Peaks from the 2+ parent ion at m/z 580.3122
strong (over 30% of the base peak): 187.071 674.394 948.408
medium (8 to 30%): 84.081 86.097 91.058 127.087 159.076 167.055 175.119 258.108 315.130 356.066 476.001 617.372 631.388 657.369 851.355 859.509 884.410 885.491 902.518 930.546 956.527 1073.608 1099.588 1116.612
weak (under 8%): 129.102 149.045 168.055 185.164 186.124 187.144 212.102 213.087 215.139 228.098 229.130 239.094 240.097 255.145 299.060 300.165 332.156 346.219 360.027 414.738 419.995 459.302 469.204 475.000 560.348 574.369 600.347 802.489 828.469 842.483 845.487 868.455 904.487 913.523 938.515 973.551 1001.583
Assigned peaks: {"674.394": "y5", "657.369": "y5-NH3", "84.081": "Imm-K-NH3", "86.097": "Imm-L/I", "175.119": "y1", "469.204": "b5-NH3", "300.165": "b3", "186.124": "b2"}
Shortlist:
  KGNDALTRER (toss-up)
Neutral mass: 1158.610 Da

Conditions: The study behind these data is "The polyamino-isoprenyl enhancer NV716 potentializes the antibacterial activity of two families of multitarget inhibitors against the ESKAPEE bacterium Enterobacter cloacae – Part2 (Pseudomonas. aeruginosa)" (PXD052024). Taxon: Pseudomonas aeruginosa BWHPSA046. The sample: strain: PAO1; material: total cell lysate; extract: streptavidin enrichment of desthiobiotin-clicked proteins. The proteins were cleaved with trypsin. The instrument used was Q Exactive Plus. Fragment m/z values are singly charged equivalents where a charge could be assigned, and as recorded otherwise.